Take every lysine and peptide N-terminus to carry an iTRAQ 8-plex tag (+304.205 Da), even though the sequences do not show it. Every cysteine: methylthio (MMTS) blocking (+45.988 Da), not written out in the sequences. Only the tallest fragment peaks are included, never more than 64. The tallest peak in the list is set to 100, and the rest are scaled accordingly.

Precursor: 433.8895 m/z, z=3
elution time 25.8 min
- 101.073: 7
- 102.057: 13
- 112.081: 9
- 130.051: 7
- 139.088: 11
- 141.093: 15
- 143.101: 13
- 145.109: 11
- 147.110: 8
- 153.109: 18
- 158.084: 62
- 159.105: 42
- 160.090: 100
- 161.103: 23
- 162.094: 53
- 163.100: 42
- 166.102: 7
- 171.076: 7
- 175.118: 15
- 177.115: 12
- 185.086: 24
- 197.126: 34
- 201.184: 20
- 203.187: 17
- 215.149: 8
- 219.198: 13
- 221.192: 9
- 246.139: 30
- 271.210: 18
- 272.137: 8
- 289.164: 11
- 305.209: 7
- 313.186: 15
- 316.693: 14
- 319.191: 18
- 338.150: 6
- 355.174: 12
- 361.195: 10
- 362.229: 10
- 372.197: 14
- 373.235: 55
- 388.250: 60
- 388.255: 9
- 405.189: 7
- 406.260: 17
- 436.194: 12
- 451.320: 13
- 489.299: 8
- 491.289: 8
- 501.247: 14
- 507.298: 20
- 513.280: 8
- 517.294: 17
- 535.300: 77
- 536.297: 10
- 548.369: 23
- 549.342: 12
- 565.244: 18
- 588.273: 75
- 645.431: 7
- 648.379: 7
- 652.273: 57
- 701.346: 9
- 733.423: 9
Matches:
1. TEISEM[Oxidation]NR (almost certain)
Modified residues: oxidation on M6
Formula: C45[13C]7H90N15[15N]O20S
Calculated mass: 1298.6443 Da
Mass error: +1.8 ppm
Cleavages seen: 7 of 7
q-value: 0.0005
Protein: Keratin, type II cytoskeletal 8 (KRT8, P05787)
Location: 305-312
Observed mass: 1298.647 Da
Stretches of unproven order: none
Ion assignments:
m/z 175.12: y1
m/z 289.16: y2
m/z 436.19: y3
m/z 565.24: y4
m/z 652.27: y5
m/z 406.26: b1
m/z 535.30: b2
m/z 648.38: b3
m/z 272.14: y2-NH3
m/z 372.20: y3-CH4SO
m/z 588.27: y5-CH4SO
m/z 517.29: b2-H2O
m/z 507.30: a2
m/z 305.21: tag ion

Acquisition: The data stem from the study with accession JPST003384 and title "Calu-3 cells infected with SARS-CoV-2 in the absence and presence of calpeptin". The sample is from Homo sapiens. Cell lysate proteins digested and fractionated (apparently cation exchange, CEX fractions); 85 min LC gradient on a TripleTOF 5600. Digest: trypsin. The instrument in this experiment was TripleTOF 5600.